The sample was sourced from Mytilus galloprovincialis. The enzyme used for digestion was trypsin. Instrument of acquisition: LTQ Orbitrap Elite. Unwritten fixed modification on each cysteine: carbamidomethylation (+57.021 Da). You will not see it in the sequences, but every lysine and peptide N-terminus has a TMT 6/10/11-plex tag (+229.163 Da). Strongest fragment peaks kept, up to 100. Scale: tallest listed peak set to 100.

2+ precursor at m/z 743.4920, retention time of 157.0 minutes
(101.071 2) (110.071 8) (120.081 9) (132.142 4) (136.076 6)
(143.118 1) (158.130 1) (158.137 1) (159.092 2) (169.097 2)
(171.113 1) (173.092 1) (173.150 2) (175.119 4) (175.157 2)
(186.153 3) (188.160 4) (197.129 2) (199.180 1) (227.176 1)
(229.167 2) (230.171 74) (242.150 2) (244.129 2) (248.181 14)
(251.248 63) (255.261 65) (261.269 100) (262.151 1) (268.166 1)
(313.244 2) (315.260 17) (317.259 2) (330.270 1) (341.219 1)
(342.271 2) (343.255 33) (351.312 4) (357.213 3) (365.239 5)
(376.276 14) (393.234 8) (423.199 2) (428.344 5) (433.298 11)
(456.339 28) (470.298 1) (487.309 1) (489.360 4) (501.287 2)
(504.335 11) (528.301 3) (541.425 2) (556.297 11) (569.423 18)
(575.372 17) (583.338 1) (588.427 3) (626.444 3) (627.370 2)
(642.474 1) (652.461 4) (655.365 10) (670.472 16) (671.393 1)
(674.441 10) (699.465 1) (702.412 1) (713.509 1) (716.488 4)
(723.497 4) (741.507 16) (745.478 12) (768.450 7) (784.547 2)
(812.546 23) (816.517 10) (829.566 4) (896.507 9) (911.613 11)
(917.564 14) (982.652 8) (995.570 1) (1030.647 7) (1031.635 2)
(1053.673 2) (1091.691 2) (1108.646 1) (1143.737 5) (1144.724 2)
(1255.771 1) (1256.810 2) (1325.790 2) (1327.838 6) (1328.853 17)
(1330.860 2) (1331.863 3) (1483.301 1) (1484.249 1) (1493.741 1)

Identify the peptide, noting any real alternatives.
LLLTAAVAAGK (98%)

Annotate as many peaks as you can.
mz,ion
230.171,tag ion
242.150,internal-AAV
244.129,internal-TAA
315.260,a1
343.255,b1
357.213,internal-LTAA
376.276,y1
428.344,a2
433.298,y2
456.339,b2
487.309,y3-NH3
504.335,y3
541.425,a3
569.423,b3
575.372,y4
642.474,a4
652.461,b4-H2O
670.472,b4
674.441,y5
713.509,a5
723.497,b5-H2O
741.507,b5
745.478,y6
784.547,a6
812.546,b6
816.517,y7
911.613,b7
917.564,y8
982.652,b8
1030.647,y9
1143.737,y10
Probably co-isolated: YYVIQVLK, charge 2, m/z 742.47; its peaks: y2 489.360, b2 556.297, y3 588.427, b3 655.365, y4 716.488, b4 768.450, b5 896.507